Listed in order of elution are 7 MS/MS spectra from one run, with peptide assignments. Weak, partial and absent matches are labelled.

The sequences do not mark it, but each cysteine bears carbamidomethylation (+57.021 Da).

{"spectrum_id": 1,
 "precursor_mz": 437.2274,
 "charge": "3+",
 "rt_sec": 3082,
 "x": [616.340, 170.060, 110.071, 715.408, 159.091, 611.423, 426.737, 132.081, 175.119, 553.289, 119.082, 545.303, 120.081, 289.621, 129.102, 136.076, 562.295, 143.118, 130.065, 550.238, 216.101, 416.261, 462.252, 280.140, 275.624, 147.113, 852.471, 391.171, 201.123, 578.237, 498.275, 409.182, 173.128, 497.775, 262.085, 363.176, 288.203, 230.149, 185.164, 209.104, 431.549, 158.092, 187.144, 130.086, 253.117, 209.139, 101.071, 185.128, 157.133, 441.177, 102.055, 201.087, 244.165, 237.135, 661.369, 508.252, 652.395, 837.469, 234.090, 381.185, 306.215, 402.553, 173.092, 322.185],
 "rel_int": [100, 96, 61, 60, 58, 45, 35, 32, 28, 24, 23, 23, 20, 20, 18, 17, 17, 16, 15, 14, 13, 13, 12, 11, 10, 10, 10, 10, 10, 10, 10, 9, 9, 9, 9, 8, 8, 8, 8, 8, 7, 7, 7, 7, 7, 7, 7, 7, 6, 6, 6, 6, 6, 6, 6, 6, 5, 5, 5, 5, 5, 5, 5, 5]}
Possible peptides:
* WEAAHVAEQLR, confident
Mods: none
Cleavages seen: 10 of 10
Peaks accounted for: [(101.07, "imm Q"), (102.06, "imm E"), (110.07, "imm H"), (158.09, "y1-NH3+"), (159.09, "imm W"), (173.09, "EA-CO internal"), (175.12, "y1+"), (201.09, "EA internal"), (209.10, "AH internal"), (209.14, "HV-CO internal"), (237.14, "HV internal"), (280.14, "AAH internal"), (288.20, "y2+"), (409.18, "EAAH internal"), (416.26, "y3+"), (426.74, "y7++"), (431.55, "precursor-NH3+++"), (462.25, "y8++"), (497.78, "y9++"), (498.28, "y9++ isotope"), (545.30, "y4+"), (553.29, "y10-H2O++"), (562.30, "y10++"), (616.34, "y5+"), (715.41, "y6+"), (852.47, "y7+")]

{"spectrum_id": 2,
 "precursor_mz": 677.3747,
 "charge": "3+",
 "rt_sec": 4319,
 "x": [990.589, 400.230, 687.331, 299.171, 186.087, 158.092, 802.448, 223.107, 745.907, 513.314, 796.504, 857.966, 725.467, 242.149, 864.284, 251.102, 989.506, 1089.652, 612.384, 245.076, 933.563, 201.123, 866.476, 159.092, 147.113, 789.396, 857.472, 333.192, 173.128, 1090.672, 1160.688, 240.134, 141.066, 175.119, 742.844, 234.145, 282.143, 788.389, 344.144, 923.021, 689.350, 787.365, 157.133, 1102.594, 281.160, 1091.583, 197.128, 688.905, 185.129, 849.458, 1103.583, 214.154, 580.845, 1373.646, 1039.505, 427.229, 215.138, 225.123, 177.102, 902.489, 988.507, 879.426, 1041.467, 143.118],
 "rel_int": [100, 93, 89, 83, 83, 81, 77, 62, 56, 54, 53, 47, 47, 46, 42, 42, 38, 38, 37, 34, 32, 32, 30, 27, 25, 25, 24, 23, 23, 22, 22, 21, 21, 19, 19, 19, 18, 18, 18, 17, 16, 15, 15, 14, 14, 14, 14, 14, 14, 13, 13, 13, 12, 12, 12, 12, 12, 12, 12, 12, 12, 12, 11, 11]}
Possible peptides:
* NALQIN(deam)NTAVGHALVLPAGR, possible
* NALQINN(deam)TAVGHALVLPAGR, possible
The peaks do not settle the modification site.
Taxon: Homo sapiens
Peaks accounted for under the best match: [(157.13, "AL-CO internal"), (158.09, "a2+"), (175.12, "y1+"), (185.13, "AL internal"), (186.09, "b2+"), (214.15, "LQ-CO internal"), (242.15, "LQ internal"), (281.16, "b3-H2O+"), (282.14, "b3-NH3+"), (299.17, "b3+"), (400.23, "y4+"), (427.23, "b4+"), (513.31, "y5+"), (580.85, "y12++"), (612.38, "y6+"), (725.47, "y7+"), (745.91, "y15++"), (796.50, "y8+"), (802.45, "y16++"), (857.47, "y17-H2O++"), (857.97, "y17-NH3++"), (866.48, "y17++"), (923.02, "y18++"), (933.56, "y9+"), (990.59, "y10+"), (1089.65, "y11+"), (1160.69, "y12+")]

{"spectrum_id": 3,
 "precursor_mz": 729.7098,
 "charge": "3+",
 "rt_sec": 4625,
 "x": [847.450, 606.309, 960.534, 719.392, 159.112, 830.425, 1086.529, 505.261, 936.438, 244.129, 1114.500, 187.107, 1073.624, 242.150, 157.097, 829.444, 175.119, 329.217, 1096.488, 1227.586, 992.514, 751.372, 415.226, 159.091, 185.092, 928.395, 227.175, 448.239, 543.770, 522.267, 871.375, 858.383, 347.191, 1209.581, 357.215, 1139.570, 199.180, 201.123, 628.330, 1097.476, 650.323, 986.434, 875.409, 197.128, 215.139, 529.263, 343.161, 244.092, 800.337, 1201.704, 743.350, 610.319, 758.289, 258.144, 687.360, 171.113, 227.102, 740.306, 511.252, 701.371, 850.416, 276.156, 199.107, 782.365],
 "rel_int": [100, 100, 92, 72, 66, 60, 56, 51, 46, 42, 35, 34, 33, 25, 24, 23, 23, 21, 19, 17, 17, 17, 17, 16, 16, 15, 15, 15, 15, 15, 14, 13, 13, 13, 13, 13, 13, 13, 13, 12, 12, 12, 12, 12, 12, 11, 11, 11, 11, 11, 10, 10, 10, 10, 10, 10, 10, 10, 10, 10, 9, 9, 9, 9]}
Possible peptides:
* SVGIGDVDDQQLIQITGTAEK, confident
Mods: none
Cleavages seen: 17 of 20
Taxon: Homo sapiens
Peaks accounted for: [(157.10, "VG internal"), (159.11, "a2+"), (171.11, "GI internal"), (187.11, "b2+"), (197.13, "IT-H2O internal"), (199.18, "LI-CO internal"), (215.14, "IT internal"), (227.18, "LI internal"), (242.15, "QL internal"), (244.09, "DQ internal"), (244.13, "b3+"), (258.14, "y2-H2O+"), (276.16, "y2+"), (329.22, "a4+"), (343.16, "GIGD internal"), (347.19, "y3+"), (357.22, "b4+"), (415.23, "y8-H2O++"), (448.24, "y4+"), (505.26, "y5+"), (511.25, "b6-H2O+"), (529.26, "b6+"), (606.31, "y6+"), (610.32, "b7-H2O+"), (628.33, "b7+"), (719.39, "y7+"), (743.35, "b8+"), (829.44, "y8-H2O+"), (830.43, "y8-NH3+"), (847.45, "y8+"), (858.38, "b9+"), (960.53, "y9+"), (986.43, "b10+"), (1073.62, "y10+"), (1096.49, "b11-H2O+"), (1097.48, "b11-NH3+"), (1114.50, "b11+"), (1209.58, "b12-H2O+"), (1227.59, "b12+")]

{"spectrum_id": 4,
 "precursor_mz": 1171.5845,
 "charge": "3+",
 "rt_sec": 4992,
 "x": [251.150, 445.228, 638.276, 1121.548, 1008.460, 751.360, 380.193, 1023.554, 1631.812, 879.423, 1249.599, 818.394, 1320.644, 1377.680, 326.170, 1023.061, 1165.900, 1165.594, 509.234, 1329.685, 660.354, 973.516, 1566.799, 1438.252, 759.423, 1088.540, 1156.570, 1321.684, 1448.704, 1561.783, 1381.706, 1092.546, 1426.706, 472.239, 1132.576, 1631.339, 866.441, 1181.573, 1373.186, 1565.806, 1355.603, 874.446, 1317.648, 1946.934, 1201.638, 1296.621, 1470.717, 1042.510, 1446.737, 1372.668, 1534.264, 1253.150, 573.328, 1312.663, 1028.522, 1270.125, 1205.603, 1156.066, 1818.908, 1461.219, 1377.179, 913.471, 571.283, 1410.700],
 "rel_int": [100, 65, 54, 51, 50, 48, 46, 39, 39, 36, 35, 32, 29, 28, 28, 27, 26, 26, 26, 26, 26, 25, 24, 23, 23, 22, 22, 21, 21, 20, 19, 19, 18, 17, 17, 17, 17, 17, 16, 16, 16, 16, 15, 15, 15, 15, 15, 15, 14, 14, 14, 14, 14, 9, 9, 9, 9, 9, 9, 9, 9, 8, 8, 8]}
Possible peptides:
* LHEEEIQELQAQIQEQHVQIDVDVSKPDLT as its M+1 isotope, possible
* LHEEEIQELQAQIQEQ(deam)HVQIDVDVSKPDLT, unlikely
* LHEEEIQELQAQIQEQHVQ(deam)IDVDVSKPDLT, unlikely
* LHEEEIQELQAQIQ(deam)EQHVQIDVDVSKPDLT, unlikely
Taxon: Homo sapiens
Peaks accounted for under the best match: [(251.15, "b2+"), (326.17, "PDL internal"), (380.19, "b3+"), (445.23, "y4+"), (509.23, "b4+"), (573.33, "y5+"), (638.28, "b5+"), (660.35, "y6+"), (751.36, "b6+"), (759.42, "y7+"), (874.45, "y8+"), (879.42, "b7+"), (973.52, "y9+"), (1008.46, "b8+"), (1042.51, "b17++"), (1088.54, "y10+"), (1121.55, "b9+"), (1156.07, "b19++"), (1156.57, "b19++ isotope"), (1165.59, "precursor-NH3+++"), (1201.64, "y11+"), (1249.60, "b10+"), (1270.13, "b21++"), (1312.66, "y12-NH3+"), (1320.64, "b11+"), (1329.69, "y12+"), (1372.67, "y24-NH3++"), (1377.18, "b23++"), (1377.68, "b23++ isotope"), (1426.71, "b24++"), (1448.70, "b12+"), (1461.22, "b25-H2O++"), (1534.26, "b26++"), (1561.78, "b13+"), (1565.81, "y14+"), (1566.80, "y27++"), (1631.81, "b28-NH3++"), (1818.91, "b15+"), (1946.93, "b16+")]

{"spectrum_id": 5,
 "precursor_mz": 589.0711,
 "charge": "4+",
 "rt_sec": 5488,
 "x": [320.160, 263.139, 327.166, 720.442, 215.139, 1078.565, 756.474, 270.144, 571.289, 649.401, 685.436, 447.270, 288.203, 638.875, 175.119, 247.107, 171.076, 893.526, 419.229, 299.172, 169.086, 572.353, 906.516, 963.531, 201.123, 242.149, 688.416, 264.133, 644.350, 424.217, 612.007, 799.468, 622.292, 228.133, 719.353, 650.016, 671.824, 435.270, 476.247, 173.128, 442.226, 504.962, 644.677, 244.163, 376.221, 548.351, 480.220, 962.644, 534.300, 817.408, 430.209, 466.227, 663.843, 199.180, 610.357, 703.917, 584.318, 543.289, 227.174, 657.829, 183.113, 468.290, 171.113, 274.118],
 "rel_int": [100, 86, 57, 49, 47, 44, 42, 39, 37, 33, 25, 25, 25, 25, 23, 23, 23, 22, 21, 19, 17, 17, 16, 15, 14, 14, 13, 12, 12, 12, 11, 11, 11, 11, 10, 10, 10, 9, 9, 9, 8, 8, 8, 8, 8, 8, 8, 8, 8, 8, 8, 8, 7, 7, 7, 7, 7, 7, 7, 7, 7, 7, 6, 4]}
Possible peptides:
* QYLNSFSHVGAGVVHAINAIVR as its M+1 isotope, probable
Mods: none
Cleavages seen: 11 of 21
Taxon: Homo sapiens
Peaks accounted for: [(175.12, "y1+"), (228.13, "VGA internal"), (264.13, "a2+"), (274.12, "b2-H2O+"), (299.17, "AIN internal"), (447.27, "y8++"), (480.22, "b8-H2O++"), (504.96, "y15+++"), (572.35, "y5+"), (584.32, "precursor-H2O++++"), (610.36, "y12++"), (612.01, "y18+++"), (622.29, "b12-H2O++"), (638.88, "y13++"), (650.02, "y19+++"), (671.82, "b13-H2O++"), (685.44, "y6+"), (688.42, "y14++"), (756.47, "y7+"), (893.53, "y8+")]

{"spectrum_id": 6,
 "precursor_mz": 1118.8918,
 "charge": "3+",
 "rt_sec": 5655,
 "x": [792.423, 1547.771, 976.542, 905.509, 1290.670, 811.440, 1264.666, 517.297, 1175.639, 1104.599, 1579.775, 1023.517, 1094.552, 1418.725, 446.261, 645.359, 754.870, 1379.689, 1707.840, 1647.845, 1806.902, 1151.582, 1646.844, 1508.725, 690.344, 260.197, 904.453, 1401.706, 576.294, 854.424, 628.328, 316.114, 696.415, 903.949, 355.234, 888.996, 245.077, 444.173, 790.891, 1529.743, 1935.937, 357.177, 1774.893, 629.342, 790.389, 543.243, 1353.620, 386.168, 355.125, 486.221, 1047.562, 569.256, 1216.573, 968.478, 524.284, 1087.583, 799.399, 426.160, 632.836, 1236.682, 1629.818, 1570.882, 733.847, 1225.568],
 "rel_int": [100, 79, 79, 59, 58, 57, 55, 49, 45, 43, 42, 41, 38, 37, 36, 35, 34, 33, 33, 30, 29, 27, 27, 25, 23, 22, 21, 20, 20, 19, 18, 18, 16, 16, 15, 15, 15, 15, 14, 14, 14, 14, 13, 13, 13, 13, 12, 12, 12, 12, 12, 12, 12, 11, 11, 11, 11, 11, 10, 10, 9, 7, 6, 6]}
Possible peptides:
* LLQANRDPDAGIDEAQVEQDAQALFQAGELK as its M+1 isotope, probable
Mods: none
Cleavages seen: 23 of 30
Taxon: Homo sapiens
Peaks accounted for: [(245.08, "DE internal"), (260.20, "y2+"), (316.11, "DEA internal"), (355.23, "b3+"), (357.18, "QVE internal"), (386.17, "DAQA internal"), (444.17, "DEAQ internal"), (446.26, "y4+"), (517.30, "y5+"), (569.26, "PDAGID internal"), (576.29, "b11++"), (628.33, "y6-NH3+"), (632.84, "b12++"), (645.36, "y6+"), (690.34, "b13++"), (696.42, "b6+"), (754.87, "b14++"), (790.39, "b15++"), (790.89, "b15++ isotope"), (792.42, "y7+"), (811.44, "b7+"), (854.42, "b16++"), (903.95, "b17++"), (904.45, "b17++ isotope"), (905.51, "y8+"), (968.48, "b18++"), (976.54, "y9+"), (1023.52, "b9+"), (1087.58, "y10-NH3+"), (1094.55, "b10+"), (1104.60, "y10+"), (1151.58, "b11+"), (1175.64, "y11+"), (1216.57, "b23-NH3++"), (1264.67, "b12+"), (1290.67, "y12+"), (1379.69, "b13+"), (1401.71, "y13-NH3+"), (1418.73, "y13+"), (1508.73, "b14+"), (1529.74, "y14-H2O+"), (1547.77, "y14+"), (1579.78, "b15+"), (1629.82, "y15-NH3+"), (1646.84, "y15+"), (1647.85, "y15+ isotope"), (1707.84, "b16+"), (1774.89, "y16+"), (1806.90, "b17+"), (1935.94, "b18+")]

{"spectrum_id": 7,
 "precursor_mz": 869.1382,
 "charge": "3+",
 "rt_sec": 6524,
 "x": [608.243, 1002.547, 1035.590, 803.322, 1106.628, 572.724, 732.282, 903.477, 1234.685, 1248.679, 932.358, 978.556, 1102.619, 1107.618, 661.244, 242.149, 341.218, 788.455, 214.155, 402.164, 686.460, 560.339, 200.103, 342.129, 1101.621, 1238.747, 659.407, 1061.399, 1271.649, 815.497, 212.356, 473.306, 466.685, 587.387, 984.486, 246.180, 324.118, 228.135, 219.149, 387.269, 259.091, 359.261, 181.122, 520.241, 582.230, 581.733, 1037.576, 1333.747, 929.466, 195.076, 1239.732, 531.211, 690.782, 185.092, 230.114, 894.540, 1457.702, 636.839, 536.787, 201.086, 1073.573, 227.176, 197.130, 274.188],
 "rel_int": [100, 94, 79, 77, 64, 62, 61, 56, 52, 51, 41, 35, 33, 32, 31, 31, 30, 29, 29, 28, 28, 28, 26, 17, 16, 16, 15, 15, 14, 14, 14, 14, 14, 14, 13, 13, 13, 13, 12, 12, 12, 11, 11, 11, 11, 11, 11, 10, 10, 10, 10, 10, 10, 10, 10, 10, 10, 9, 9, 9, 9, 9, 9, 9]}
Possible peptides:
* GATGQTGLTTLAQAVQAGYEVTVLVR as its M+1 isotope, probable
Mods: none
Cleavages seen: 11 of 25
Taxon: Homo sapiens
Peaks accounted for: [(230.11, "b3+"), (274.19, "y2+"), (387.27, "y3+"), (587.39, "y5+"), (686.46, "y6+"), (815.50, "y7+"), (978.56, "y8+"), (984.49, "b11-NH3+"), (1035.59, "y9+"), (1106.63, "y10+"), (1234.69, "y11+"), (1271.65, "b14+"), (1333.75, "y12+")]

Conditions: Sample source (organism): Homo sapiens. The spectra were recorded with HCD fragmentation.